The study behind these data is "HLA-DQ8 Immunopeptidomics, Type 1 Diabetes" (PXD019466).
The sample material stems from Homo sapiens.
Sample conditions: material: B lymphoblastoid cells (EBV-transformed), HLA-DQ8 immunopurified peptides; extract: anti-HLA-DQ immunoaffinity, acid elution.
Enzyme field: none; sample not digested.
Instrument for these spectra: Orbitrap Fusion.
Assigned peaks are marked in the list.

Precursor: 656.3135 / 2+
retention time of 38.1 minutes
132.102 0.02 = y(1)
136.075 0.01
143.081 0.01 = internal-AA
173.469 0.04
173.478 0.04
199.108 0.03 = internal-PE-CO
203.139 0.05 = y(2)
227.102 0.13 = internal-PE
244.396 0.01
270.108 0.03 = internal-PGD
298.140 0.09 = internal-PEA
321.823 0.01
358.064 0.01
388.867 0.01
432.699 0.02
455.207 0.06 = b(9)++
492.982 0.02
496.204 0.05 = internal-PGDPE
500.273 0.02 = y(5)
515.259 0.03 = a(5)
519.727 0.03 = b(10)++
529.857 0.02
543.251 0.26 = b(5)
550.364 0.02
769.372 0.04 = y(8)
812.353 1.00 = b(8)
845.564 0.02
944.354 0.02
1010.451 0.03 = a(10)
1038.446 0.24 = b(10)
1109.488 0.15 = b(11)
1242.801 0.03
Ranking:
* REEGAPGDPEAAL	0.99
Modifications: none
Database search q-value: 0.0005
From protein: Mannosyl-oligosaccharide 1,2-alpha-mannosidase IA (MAN1A1, P33908)
Measured neutral mass: 1310.612 Da
Stretches of unproven order: R1-A5, P6-D8